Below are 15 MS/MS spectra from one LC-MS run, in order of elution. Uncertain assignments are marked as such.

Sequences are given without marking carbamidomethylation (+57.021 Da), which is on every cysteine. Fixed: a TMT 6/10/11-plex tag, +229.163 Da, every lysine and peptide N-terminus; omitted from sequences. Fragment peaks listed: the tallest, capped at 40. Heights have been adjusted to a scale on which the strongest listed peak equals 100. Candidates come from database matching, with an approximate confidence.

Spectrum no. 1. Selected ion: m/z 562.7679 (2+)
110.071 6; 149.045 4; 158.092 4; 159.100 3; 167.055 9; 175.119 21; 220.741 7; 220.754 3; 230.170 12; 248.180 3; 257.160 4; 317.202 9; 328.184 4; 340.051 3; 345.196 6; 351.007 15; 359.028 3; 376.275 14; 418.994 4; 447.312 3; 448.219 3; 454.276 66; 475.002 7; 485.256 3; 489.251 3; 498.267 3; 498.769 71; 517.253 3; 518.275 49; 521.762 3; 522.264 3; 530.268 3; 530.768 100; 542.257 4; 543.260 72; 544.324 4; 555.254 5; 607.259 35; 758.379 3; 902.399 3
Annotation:
| m/z | ion |
|---|---|
| 530.768 | precursor-CH4SO++ |
| 543.260 | b3-CH4SO+ |
| 454.276 | y4-CH4SO+ |
| 518.275 | y4+ |
| 607.259 | b3+ |
| 175.119 | y1+ |
| 230.170 | cleaved tag |
| 317.202 | a1+ |
| 345.196 | b1+ |
| 257.160 | y2-NH3+ |
| 158.092 | y1-NH3+ |
Best candidate: DM(+15.99)DPM(+15.99)VR [0.95]

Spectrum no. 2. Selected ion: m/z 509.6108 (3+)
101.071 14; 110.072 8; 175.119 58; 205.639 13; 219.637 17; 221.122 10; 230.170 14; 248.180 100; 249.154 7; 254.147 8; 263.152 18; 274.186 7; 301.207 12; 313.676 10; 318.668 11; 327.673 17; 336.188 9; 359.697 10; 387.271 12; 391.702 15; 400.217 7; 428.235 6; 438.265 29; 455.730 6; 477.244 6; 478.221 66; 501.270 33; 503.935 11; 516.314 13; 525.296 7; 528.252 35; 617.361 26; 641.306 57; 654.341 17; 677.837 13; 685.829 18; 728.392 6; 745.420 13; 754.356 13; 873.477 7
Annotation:
| m/z | ion |
|---|---|
| 175.119 | y1+ |
| 438.265 | b2+ |
| 617.361 | y5+ |
| 263.152 | b3++ |
| 219.637 | b2++ |
| 654.341 | b4+ |
| 327.673 | b4++ |
| 391.702 | b5++ |
| 101.071 | imm(Q) |
| 230.170 | cleaved tag |
| 745.420 | y6+ |
| 516.314 | y4+ |
| 387.271 | y3+ |
| 301.207 | b1+ |
| 503.935 | precursor-NH3+++ |
| 318.668 | b4-H2O++ |
| 254.147 | b3-H2O++ |
| 110.072 | imm(H) |
| 873.477 | y7+ |
| 525.296 | b3+ |
| 274.186 | y2+ |
| 728.392 | y6-NH3+ |
| 455.730 | b6++ |
| 428.235 | y7-H2O++ |
Best candidate: AHSEQQTELVR [0.99]

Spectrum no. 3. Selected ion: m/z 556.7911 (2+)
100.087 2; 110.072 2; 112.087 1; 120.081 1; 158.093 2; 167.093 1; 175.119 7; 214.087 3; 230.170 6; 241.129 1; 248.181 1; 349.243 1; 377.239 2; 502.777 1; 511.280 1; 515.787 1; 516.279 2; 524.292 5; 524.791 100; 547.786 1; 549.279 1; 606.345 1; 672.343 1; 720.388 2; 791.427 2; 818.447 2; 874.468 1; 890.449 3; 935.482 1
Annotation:
| m/z | ion |
|---|---|
| 524.791 | precursor-CH4SO++ |
| 175.119 | y1+ |
| 230.170 | cleaved tag |
| 791.427 | b5+ |
| 158.093 | y1-NH3+ |
| 720.388 | b4+ |
| 377.239 | b1+ |
| 349.243 | a1+ |
| 672.343 | y6-CH4SO+ |
| 606.345 | b3+ |
| 547.786 | precursor-H2O++ |
| 874.468 | b6-CH4SO+ |
| 112.087 | imm(R-NH3) |
| 120.081 | imm(F) |
Best candidate: FTQNAM(+15.99)R [0.90]

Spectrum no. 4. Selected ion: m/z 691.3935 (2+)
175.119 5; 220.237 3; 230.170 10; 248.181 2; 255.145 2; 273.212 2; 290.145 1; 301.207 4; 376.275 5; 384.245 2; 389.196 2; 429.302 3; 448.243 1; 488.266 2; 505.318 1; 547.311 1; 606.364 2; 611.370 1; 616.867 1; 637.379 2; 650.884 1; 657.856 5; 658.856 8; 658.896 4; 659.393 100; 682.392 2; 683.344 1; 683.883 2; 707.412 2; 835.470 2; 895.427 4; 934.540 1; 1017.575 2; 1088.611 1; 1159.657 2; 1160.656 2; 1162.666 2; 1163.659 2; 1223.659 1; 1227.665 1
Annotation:
| m/z | ion |
|---|---|
| 659.393 | precursor-CH4SO++ |
| 230.170 | cleaved tag |
| 376.275 | y1+ |
| 301.207 | b1+ |
| 707.412 | y4+ |
| 835.470 | y5+ |
| 1017.575 | y7-CH4SO+ |
| 273.212 | a1+ |
| 606.364 | y3+ |
| 682.392 | precursor-H2O++ |
| 384.245 | b2-CH4SO+ |
| 934.540 | y6+ |
| 448.243 | b2+ |
| 611.370 | b4-CH4SO+ |
| 505.318 | y2+ |
| 547.311 | b3+ |
Best candidate: AM(+15.99)VQTTEK [0.90]

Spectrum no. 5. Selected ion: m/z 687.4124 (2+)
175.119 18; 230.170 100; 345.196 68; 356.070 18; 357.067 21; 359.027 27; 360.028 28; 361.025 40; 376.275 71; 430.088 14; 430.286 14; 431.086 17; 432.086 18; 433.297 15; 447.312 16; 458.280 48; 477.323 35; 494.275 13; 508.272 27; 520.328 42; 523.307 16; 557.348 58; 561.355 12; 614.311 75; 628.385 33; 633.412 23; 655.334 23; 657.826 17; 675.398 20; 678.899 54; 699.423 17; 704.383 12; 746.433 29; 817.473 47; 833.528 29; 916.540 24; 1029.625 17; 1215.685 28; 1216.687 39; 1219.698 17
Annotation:
| m/z | ion |
|---|---|
| 230.170 | cleaved tag |
| 376.275 | y1+ |
| 345.196 | b1+ |
| 557.348 | b3+ |
| 678.899 | precursor-NH3++ |
| 458.280 | b2+ |
| 817.473 | y6+ |
| 628.385 | b4+ |
| 746.433 | y5+ |
| 916.540 | y7+ |
| 675.398 | y4+ |
| 699.423 | b5+ |
| 1029.625 | y8+ |
| 447.312 | y2+ |
| 430.286 | a2+ |
| 561.355 | y3+ |
Best candidate: DLVAANNAK [0.99]

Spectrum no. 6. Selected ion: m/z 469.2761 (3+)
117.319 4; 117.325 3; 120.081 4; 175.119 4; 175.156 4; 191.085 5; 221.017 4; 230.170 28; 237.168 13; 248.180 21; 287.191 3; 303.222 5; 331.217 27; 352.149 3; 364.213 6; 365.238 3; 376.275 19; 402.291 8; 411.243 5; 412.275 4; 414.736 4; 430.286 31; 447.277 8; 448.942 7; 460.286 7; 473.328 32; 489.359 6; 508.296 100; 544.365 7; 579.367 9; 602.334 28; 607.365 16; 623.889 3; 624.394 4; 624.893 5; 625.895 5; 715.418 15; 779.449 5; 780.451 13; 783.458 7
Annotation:
| m/z | ion |
|---|---|
| 473.328 | y2+ |
| 230.170 | cleaved tag |
| 602.334 | b4+ |
| 376.275 | y1+ |
| 715.418 | b5+ |
| 237.168 | y2++ |
| 544.365 | y3+ |
Best candidate: VASDIM(+15.99)APK [0.99]

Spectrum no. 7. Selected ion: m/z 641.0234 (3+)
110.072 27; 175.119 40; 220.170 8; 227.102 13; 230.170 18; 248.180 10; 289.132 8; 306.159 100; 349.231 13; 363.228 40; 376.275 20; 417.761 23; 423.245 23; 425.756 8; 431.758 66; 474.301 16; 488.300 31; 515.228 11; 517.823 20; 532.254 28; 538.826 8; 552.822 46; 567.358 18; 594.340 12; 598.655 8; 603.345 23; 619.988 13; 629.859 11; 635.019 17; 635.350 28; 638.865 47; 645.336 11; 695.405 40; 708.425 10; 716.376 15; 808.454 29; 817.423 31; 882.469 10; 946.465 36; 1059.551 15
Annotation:
| m/z | ion |
|---|---|
| 306.159 | y2+ |
| 431.758 | b5++ |
| 638.865 | b9++ |
| 552.822 | b7++ |
| 175.119 | y1+ |
| 363.228 | b4++ |
| 695.405 | b10++ |
| 946.465 | y8+ |
| 817.423 | y7+ |
| 488.300 | b6++ |
| 808.454 | b12++ |
| 635.350 | precursor-NH3+++ |
| 532.254 | y4+ |
| 110.072 | imm(H) |
| 423.245 | b5-NH3++ |
| 603.345 | b8++ |
| 230.170 | cleaved tag |
| 635.019 | precursor-H2O+++ |
| 1059.551 | y9+ |
| 716.376 | y6+ |
| 227.102 | PE internal |
| 594.340 | b8-H2O++ |
| 645.336 | y5+ |
| 629.859 | b9-H2O++ |
| 515.228 | y4-NH3+ |
| 708.425 | b4-NH3+ |
| 289.132 | y2-NH3+ |
Best candidate: RIPEHLETALPEMR [0.99]

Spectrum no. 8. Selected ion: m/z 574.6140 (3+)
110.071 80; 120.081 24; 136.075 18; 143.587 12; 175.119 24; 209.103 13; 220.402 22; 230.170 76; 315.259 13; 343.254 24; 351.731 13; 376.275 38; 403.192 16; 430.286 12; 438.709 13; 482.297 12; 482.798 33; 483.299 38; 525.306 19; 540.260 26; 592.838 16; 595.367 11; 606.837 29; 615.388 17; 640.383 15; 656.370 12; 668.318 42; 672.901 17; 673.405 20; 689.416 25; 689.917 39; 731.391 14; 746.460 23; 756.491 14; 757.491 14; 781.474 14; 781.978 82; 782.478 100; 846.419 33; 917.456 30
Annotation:
| m/z | ion |
|---|---|
| 110.071 | imm(H) |
| 230.170 | cleaved tag |
| 668.318 | y5+ |
| 846.419 | b5+ |
| 917.456 | b6+ |
| 540.260 | y4+ |
| 175.119 | y1+ |
| 136.075 | imm(Y) |
| 403.192 | y6++ |
| 731.391 | b4+ |
| 438.709 | y7++ |
| 430.286 | b2+ |
Best candidate: SIWDDAHQAMYR [0.98]

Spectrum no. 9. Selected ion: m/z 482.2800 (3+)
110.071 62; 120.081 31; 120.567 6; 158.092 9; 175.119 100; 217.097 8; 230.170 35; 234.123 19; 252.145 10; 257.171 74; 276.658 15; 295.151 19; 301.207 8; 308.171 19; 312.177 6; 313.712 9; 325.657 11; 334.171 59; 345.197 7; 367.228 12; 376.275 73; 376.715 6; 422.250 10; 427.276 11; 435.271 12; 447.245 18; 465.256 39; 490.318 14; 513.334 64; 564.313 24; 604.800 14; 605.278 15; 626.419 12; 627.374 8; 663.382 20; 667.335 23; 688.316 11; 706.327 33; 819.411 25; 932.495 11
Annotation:
| m/z | ion |
|---|---|
| 257.171 | y2++ |
| 376.275 | y1+ |
| 513.334 | y2+ |
| 110.071 | imm(H) |
| 230.170 | cleaved tag |
| 706.327 | b4+ |
| 819.411 | b5+ |
| 605.278 | b3+ |
| 626.419 | y3+ |
| 688.316 | b4-H2O+ |
| 932.495 | b6+ |
| 313.712 | y3++ |
| 345.197 | b1+ |
Best candidate: DMETLLHK [0.99]

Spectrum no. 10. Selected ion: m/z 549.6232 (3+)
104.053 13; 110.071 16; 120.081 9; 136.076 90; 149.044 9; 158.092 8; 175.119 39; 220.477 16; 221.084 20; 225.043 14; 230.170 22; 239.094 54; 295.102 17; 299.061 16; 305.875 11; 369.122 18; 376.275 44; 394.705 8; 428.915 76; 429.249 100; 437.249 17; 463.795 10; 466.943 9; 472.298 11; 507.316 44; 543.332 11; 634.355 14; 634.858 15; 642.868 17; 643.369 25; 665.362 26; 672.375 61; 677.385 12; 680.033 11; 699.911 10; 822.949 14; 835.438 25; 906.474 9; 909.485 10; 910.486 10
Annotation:
| m/z | ion |
|---|---|
| 136.076 | imm(Y) |
| 672.375 | b4+ |
| 376.275 | y1+ |
| 507.316 | y2+ |
| 835.438 | b5+ |
| 230.170 | cleaved tag |
| 104.053 | imm(M) |
| 677.385 | y4-CH4SO+ |
| 543.332 | b3+ |
| 472.298 | b2+ |
| 906.474 | b6+ |
Best candidate: ELAEYASM(+15.99)MK [0.99]

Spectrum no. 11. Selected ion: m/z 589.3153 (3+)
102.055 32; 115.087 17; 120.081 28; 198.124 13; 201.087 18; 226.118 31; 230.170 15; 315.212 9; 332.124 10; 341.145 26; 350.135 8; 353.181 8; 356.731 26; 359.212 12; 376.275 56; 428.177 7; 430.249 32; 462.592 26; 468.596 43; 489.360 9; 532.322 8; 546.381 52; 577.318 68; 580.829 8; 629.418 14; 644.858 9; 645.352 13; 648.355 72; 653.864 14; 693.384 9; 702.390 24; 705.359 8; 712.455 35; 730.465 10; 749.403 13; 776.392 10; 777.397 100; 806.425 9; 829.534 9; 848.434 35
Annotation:
| m/z | ion |
|---|---|
| 102.055 | imm(E) |
| 120.081 | imm(F) |
| 230.170 | cleaved tag |
| 776.392 | y8+ |
| 806.425 | b5+ |
| 353.181 | y7++ |
| 705.359 | y7+ |
Best candidate: NFVDTLAASGGTEVR [0.60]; alternatively something else [0.40]

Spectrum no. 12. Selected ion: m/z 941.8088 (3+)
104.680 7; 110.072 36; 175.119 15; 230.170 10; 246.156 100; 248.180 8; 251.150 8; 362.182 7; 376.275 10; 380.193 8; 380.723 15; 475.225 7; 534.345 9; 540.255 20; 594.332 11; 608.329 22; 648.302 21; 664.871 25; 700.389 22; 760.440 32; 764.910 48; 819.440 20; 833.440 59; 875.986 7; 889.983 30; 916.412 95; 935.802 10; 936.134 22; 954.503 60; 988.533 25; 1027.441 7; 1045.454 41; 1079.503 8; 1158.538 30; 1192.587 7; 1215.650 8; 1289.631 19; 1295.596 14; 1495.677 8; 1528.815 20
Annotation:
| m/z | ion |
|---|---|
| 246.156 | y2+ |
| 916.412 | y8+ |
| 954.503 | b14++ |
| 833.440 | b12++ |
| 764.910 | b11++ |
| 1045.454 | y9+ |
| 110.072 | imm(H) |
| 1158.538 | y10+ |
| 889.983 | b13++ |
| 664.871 | b9++ |
| 608.329 | b8++ |
| 936.134 | precursor-NH3+++ |
| 700.389 | b10++ |
| 648.302 | y11++ |
| 1528.815 | b11+ |
| 1289.631 | b20++ |
| 175.119 | y1+ |
| 1295.596 | y11+ |
| 935.802 | precursor-H2O+++ |
| 230.170 | cleaved tag |
| 380.193 | EHL internal |
| 1495.677 | y13+ |
| 251.150 | HL internal |
| 1215.650 | b8+ |
| 475.225 | y4+ |
| 1027.441 | y9-H2O+ |
| 362.182 | EHL-H2O internal |
Best candidate: RIEALCGWLAEHLEPSQENDAR [0.90]

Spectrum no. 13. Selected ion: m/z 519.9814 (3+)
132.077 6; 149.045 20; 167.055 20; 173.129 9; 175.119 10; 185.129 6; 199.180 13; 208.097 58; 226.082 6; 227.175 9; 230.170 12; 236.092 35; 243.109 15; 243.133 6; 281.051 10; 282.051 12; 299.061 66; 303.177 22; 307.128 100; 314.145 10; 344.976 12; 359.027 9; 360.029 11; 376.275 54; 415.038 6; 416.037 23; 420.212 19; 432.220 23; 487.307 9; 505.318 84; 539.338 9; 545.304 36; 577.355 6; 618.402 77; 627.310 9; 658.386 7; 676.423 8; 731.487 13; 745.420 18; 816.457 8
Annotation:
| m/z | ion |
|---|---|
| 376.275 | y1+ |
| 230.170 | cleaved tag |
| 539.338 | y2+ |
| 676.423 | b4+ |
| 577.355 | b3+ |
Best candidate: FLSVLTEYK [0.90]

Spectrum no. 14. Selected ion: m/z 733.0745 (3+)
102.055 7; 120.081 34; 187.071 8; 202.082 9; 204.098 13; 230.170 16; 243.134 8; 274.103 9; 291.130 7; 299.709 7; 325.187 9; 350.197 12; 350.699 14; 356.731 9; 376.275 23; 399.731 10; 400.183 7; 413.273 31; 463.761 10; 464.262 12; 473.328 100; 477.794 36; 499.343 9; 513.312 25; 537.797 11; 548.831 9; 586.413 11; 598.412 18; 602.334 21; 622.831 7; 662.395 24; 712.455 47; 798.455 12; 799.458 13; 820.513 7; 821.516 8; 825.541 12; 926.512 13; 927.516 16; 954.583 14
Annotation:
| m/z | ion |
|---|---|
| 712.455 | b5+ |
| 598.412 | b4+ |
| 230.170 | cleaved tag |
| 954.583 | b7+ |
| 204.098 | y2+ |
| 825.541 | b6+ |
| 274.103 | y3-NH3+ |
| 499.343 | b3+ |
| 187.071 | y2-NH3+ |
| 102.055 | imm(E) |
| 291.130 | y3+ |
Best candidate: IVGVNLEAANLGAEAALASNA [0.90]

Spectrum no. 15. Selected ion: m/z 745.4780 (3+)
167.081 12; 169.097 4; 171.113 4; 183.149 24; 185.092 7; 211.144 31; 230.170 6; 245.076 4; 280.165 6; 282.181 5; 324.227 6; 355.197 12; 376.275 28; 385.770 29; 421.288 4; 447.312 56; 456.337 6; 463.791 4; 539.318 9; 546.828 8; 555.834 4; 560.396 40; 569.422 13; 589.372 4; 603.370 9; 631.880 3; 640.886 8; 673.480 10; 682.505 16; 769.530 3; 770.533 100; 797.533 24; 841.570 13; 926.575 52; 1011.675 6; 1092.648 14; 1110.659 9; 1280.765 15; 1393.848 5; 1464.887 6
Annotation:
| m/z | ion |
|---|---|
| 770.533 | y5+ |
| 447.312 | y2+ |
| 926.575 | b6+ |
| 560.396 | y3+ |
| 211.144 | PL internal |
| 385.770 | y5++ |
| 376.275 | y1+ |
| 183.149 | PL-CO internal |
| 797.533 | b5+ |
| 682.505 | b4+ |
| 1280.765 | b10+ |
| 1092.648 | b8-H2O+ |
| 569.422 | b3+ |
| 841.570 | y6+ |
| 167.081 | PS-H2O internal |
| 355.197 | PSLG internal |
| 673.480 | y4+ |
| 539.318 | PSLGLA internal |
| 1110.659 | b8+ |
| 185.092 | PS internal |
| 324.227 | PLI internal |
| 1464.887 | b12+ |
| 1011.675 | y8+ |
| 230.170 | cleaved tag |
| 456.337 | b2+ |
| 1393.848 | b11+ |
| 282.181 | LAP internal |
| 245.076 | DE internal |
| 171.113 | LG internal |
| 169.097 | AP internal |
| 421.288 | y6++ |
Best candidate: LLLLDEPSLGLAPLIAK [0.99]

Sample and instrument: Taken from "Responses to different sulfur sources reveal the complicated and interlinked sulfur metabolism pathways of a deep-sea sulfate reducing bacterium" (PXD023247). Organism of origin: Oceanidesulfovibrio marinus. Protein cleavage by trypsin. For these measurements the instrument was Q Exactive Plus and fragmentation was done by HCD.